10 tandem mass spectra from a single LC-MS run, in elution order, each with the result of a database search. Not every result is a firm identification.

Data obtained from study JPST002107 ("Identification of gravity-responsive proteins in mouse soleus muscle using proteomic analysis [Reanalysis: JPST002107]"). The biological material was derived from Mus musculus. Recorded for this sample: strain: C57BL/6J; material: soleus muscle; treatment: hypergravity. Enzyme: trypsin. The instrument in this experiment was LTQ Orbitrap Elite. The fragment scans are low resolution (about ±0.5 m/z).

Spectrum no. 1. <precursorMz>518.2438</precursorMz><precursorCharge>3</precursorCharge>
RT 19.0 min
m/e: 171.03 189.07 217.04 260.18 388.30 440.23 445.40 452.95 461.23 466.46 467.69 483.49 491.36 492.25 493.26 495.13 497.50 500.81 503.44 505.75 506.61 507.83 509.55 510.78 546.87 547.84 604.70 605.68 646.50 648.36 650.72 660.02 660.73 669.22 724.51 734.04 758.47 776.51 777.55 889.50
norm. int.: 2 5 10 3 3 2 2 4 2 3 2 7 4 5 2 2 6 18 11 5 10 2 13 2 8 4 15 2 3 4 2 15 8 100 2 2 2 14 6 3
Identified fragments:
- y3, 388.30
- y4, 503.44
- y7, 776.51
- y9(2+), 546.87
- y10(2+), 604.70
- y11(2+), 669.22
- b2, 217.04
- b4, 461.23
- y11-H2O(2+), 660.02
- a2, 189.07
Leading candidate: SEEDM(cam)KGSEDLKK - 0.45; alternatively SEEDMK(cam)GSEDLKK - 0.25
Positional isomers that this scan does not fully resolve.

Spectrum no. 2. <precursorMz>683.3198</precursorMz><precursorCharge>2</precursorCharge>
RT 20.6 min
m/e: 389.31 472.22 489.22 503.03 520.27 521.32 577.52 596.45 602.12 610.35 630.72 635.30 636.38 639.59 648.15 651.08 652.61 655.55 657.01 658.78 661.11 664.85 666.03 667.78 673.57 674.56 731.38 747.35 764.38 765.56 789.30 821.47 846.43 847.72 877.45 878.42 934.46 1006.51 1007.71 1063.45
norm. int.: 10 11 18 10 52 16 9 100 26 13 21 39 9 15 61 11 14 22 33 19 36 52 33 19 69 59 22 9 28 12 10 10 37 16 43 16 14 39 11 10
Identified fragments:
- y3, 389.31
- y4, 520.27
- y5, 635.30
- y6, 764.38
- y7, 877.45
- y8, 1006.51
- y9(2+), 596.45
- b4, 489.22
- b6, 731.38
- b7, 846.43
- b10(2+), 610.35
- y6-NH3, 747.35
- b4-NH3, 472.22
- a9, 1063.45
- y4+i, 521.32
- y5+i, 636.38
- y6+i, 765.56
- y7+i, 878.42
Leading candidate: SSK(cam)ELEDMNQK - 0.55; alternatively SSKE(cam)LEDMNQK - 0.15
Positional isomers that this scan does not fully resolve.

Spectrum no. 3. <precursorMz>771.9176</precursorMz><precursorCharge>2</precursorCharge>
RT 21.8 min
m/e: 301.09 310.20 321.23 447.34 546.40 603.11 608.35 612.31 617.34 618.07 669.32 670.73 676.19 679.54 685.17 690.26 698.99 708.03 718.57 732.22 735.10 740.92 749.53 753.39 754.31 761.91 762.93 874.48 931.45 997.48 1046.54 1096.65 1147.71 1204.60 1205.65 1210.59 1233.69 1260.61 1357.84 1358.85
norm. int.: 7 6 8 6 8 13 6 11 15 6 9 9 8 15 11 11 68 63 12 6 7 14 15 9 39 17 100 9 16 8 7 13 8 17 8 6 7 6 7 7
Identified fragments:
- y2, 310.20
- y3, 447.34
- y4, 546.40
- y7, 931.45
- y8, 1046.54
- y10, 1204.60
- y10(2+), 603.11
- y12(2+), 708.03
- b6, 612.31
- b9, 997.48
- b10, 1096.65
- b11, 1233.69
- b11(2+), 617.34
- b3-H2O, 321.23
- b11-H2O(2+), 608.35
- b12(2+) or y12-H2O(2+), 698.99
- prec-H2O(2+), 762.93
- y10+i, 1205.65
Leading candidate: KPISADAKE(cam)VHYK - 0.55; alternatively KPISADAK(cam)EVHYK - 0.15
Positional isomers that this scan does not fully resolve.

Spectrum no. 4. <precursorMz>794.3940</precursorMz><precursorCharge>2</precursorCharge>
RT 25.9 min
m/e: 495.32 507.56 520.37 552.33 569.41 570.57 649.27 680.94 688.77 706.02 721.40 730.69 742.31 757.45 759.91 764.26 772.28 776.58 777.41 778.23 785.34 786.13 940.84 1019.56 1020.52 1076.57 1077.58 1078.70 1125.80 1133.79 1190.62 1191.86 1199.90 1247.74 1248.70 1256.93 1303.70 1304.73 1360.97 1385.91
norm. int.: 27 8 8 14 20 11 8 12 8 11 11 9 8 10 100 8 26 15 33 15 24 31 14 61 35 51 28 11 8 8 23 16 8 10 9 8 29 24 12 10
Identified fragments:
- y4, 520.37
- y5, 649.27
- y9, 1076.57
- y10, 1190.62
- y11, 1247.74
- y12(2+), 680.94
- y13(2+), 730.69
- b5-NH3, 495.32
- b13(2+) or y13-H2O(2+), 721.40
- prec-H2O(2+), 785.34
- y9+i, 1077.58
- y11+i, 1248.70
Leading candidate: KVLGNPSNEEM(cam)NAK - 0.35; alternatively KVLGNPSNEE(cam)MNAK - 0.15; alternatively K(cam)VLGNPSNEEMNAK - 0.10; alternatively (cam)-KVLGNPSNEEMNAK - 0.05
Positional isomers that this scan does not fully resolve.

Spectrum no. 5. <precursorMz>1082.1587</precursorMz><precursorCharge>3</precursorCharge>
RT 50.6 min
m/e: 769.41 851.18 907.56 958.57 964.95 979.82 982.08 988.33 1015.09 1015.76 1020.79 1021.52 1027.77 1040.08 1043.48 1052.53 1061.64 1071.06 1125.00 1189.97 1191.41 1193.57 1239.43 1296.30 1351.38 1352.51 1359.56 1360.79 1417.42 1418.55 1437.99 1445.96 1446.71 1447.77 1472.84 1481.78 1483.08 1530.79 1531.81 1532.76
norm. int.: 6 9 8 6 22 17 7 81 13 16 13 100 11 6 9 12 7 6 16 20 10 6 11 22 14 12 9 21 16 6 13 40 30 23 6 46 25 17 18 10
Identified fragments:
- y9, 1191.41
- y21(2+), 1359.56
- y22(2+), 1417.42
- y23(2+), 1445.96
- y25(2+), 1530.79
- y25(3+), 1020.79
- b18(2+), 1027.77
Leading candidate: AIVAGDQNVEYKGTVWH(cam)KDC(cam)FTC(cam)SNC(cam)K - 0.10; alternatively AIVAGDQNVEYKGTVWHK(cam)DC(cam)FTC(cam)SNC(cam)K - 0.10; alternatively AIVAGDQNVEYK(cam)GTVWHKDC(cam)FTC(cam)SNC(cam)K - 0.05
Positional isomers that this scan does not fully resolve.

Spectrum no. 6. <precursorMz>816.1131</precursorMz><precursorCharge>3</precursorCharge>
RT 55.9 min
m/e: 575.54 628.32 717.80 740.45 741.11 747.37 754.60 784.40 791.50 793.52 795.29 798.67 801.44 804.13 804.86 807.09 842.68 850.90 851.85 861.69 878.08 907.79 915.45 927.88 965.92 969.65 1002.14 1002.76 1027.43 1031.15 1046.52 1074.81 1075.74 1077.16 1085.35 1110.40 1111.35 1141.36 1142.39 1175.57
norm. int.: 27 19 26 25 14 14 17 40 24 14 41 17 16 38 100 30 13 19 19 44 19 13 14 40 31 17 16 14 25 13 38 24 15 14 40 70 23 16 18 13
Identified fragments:
- y5, 575.54
- y7, 747.37
- y8, 861.69
- y9, 1046.52
- y10, 1175.57
- y16(2+), 915.45
- y17(2+), 965.92
- y18(2+), 1031.15
- y19(2+), 1074.81
- y20(2+), 1110.40
- b20-H2O(2+), 1085.35
- b14(2+) or y14-H2O(2+), 793.52
- b15(2+) or y15(2+), 850.90
Leading candidate: QVASMTKPTTIIEK(cam)NGDTITIK - 0.30

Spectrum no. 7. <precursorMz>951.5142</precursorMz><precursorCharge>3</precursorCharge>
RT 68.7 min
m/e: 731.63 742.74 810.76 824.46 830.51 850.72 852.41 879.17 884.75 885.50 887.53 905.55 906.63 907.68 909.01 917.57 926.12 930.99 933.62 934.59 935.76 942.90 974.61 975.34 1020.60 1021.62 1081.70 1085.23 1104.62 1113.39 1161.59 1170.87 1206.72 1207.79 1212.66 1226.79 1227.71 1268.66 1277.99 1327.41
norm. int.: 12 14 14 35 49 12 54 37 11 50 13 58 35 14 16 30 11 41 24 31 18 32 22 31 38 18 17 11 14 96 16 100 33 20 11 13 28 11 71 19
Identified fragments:
- y8, 905.55
- y21(2+), 1226.79
- b14(2+), 731.63
- b15(2+), 824.46
- b16(2+), 917.57
- b17(2+), 974.61
- y15-H2O(2+), 926.12
- y8+i, 906.63
Leading candidate: SLVTLDGGKLIHVQK(cm)WNGQETTLTR - 0.25; alternatively SLVTLDGGK(cm)LIHVQKWNGQETTLTR - 0.10
Positional isomers that this scan does not fully resolve.

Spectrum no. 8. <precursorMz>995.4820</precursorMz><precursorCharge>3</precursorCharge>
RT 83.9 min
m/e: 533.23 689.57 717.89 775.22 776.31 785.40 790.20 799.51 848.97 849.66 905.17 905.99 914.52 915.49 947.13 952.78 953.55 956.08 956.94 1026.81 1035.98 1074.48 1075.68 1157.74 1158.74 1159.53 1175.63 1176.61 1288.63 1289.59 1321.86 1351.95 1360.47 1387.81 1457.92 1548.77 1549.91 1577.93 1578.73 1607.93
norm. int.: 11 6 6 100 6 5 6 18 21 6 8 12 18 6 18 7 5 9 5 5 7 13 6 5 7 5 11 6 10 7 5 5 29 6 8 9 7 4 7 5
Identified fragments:
- y9, 914.52
- y10, 1074.48
- y11, 1175.63
- y12, 1288.63
- y13, 1387.81
- y15, 1607.93
- b11(2+), 689.57
- b13(3+), 533.23
- b14(2+), 848.97
- b15(2+), 905.17
- b16(2+), 956.08
- b17(2+), 1035.98
- b13(2+) or y8-H2O, 799.51
- b16-H2O(2+) or y24-H2O(3+), 947.13
- y23(2+) or b11-NH3, 1360.47
- y9+i, 915.49
- y11+i, 1176.61
- y12+i, 1289.59
Leading candidate: AGHPFM(cam)WNEHLGYVLTC(cam)PSNLGTGLR - 0.15; alternatively AGHPFMWNEH(cam)LGYVLTC(cam)PSNLGTGLR - 0.10; alternatively AGHPFMWNE(cam)HLGYVLTC(cam)PSNLGTGLR - 0.10
Positional isomers that this scan does not fully resolve.

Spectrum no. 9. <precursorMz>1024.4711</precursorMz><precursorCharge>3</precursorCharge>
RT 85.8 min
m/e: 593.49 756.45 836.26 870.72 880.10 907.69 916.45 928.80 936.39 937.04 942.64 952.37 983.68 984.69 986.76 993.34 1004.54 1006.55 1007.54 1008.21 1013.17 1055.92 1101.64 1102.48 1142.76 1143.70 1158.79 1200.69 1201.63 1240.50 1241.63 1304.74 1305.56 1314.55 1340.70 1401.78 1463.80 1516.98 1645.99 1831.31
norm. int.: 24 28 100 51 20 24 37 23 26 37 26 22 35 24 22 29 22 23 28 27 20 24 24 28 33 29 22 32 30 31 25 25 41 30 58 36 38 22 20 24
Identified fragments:
- y5, 593.49
- y6, 756.45
- y8, 983.68
- y9, 1143.70
- y10, 1200.69
- y12, 1401.78
- y18(2+), 1008.21
- b15(2+), 836.26
- b17(2+), 936.39
- b20(2+), 1101.64
- b21(2+), 1158.79
- b22(2+), 1240.50
- b23(2+), 1304.74
- y17-H2O(2+), 942.64
- y7 or b16-H2O(2+), 870.72
- y8+i, 984.69
- y10+i, 1201.63
Leading candidate: M(ox)KEEEVE(-h2o)ALLAGQEDSNGC(cam)INYEAFVK - 0.20; alternatively M(ox)KE(-h2o)EEVEALLAGQEDSNGC(cam)INYEAFVK - 0.20; alternatively M(ox)KEE(-h2o)EVEALLAGQEDSNGC(cam)INYEAFVK - 0.20; alternatively M(ox)KEEE(-h2o)VEALLAGQEDSNGC(cam)INYEAFVK - 0.20
Positional isomers that this scan does not fully resolve.

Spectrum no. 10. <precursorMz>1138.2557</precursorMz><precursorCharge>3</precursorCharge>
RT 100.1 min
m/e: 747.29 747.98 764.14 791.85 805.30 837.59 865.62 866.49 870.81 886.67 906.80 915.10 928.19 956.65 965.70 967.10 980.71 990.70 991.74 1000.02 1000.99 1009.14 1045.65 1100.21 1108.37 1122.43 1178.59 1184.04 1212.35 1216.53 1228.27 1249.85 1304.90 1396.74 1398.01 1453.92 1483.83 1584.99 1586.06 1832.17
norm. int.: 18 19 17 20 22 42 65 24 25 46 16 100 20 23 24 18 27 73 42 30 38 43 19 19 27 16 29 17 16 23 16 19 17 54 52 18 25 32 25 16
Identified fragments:
- y14, 1396.74
- y15, 1483.83
- y16, 1584.99
- y23(2+), 1212.35
- y25(2+), 1304.90
- b7, 805.30
- b11, 1216.53
- b14(2+), 791.85
- b15(2+), 865.62
- b16(2+), 915.10
- b17(2+), 965.70
- b18(2+), 1009.14
- b20(2+), 1122.43
- b21(2+), 1178.59
- b22(2+), 1228.27
- b17-H2O(2+), 956.65
- b18-H2O(2+), 1000.02
- b27-H2O(2+), 1453.92
- y16+i, 1586.06
Leading candidate: NFTGRNDANPETH(cam)AFVTSPEIVTALAIAGTLK - 0.25; alternatively NFTGRNDANPE(cam)THAFVTSPEIVTALAIAGTLK - 0.10
Positional isomers that this scan does not fully resolve.